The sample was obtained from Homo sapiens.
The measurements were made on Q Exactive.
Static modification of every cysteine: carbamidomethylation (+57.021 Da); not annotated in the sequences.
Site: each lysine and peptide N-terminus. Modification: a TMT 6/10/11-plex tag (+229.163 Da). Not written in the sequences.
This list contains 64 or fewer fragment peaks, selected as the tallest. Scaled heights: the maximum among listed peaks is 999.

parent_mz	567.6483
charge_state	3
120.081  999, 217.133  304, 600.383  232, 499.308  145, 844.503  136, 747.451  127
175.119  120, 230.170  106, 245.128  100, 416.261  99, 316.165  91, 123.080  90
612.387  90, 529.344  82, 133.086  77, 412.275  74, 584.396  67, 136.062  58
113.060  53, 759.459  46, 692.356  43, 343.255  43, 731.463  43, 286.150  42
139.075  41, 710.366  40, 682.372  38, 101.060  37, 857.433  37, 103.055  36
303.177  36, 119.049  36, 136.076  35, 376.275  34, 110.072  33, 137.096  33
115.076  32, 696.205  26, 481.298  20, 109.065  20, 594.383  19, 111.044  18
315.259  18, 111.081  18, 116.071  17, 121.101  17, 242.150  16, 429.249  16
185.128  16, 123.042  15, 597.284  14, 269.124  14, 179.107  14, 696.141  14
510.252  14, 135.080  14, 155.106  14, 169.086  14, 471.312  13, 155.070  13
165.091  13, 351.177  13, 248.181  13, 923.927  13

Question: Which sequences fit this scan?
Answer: LS(ph)SLFPFALLQR
Assignment confidence: confident, 98%

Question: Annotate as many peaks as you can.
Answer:
175.119  y1
303.177  y2
416.261  y3
529.344  y4
600.383  y5
747.451  y6
844.503  y7
343.255  b1
510.252  b2
597.284  b3
710.366  b4
857.433  b5
286.150  y2-17
412.275  b2-98
499.308  b3-98
612.387  b4-98
692.356  b4-18
759.459  b5-98
315.259  a1
682.372  a4
185.128  internal AL
217.133  internal FP-28
242.150  internal LQ
245.128  internal FP
316.165  internal PFA
429.249  internal PFAL
120.081  imm F
230.170  whole tag

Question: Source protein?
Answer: Myotubularin-related protein 12 (MTMR12, Q9C0I1), residues 702 to 713.

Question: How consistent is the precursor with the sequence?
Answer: The computed m/z is 567.6495; the error is therefore -2.0 ppm.

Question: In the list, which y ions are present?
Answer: y1, y2, y3, y4, y5, y6 and y7.